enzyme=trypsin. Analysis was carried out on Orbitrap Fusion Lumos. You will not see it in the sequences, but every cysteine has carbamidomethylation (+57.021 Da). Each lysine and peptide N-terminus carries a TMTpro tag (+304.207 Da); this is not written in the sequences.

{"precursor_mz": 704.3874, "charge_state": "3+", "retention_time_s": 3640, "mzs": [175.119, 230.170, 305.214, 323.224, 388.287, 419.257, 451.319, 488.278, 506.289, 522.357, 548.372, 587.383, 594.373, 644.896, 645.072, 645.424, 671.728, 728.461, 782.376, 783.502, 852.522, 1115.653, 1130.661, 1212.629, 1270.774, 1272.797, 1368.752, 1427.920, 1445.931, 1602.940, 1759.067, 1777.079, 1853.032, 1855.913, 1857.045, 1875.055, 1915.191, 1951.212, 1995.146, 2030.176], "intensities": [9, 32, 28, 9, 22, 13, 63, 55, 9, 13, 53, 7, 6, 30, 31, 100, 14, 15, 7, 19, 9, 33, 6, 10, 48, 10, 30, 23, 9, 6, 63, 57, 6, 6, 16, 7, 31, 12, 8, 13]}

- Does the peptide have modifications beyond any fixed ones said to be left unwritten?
  Modified: yes (phosphorylation on S2 and phosphorylation on T7).

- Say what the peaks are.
  305.214 -> cleaved tag, 419.257 -> b1, 451.319 -> y1, 488.278 -> b2-H3PO4, 548.372 -> y2, 594.373 -> b6-H3PO4²⁺, 645.424 -> y3, 671.728 -> parent-H3PO4³⁺, 728.461 -> y4-H3PO4, 782.376 -> b4, 1368.752 -> b7-H3PO4, 1427.920 -> y8-H3PO4

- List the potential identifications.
  NS[Phospho]PVAKT[Phospho]PPK (prob. 99%)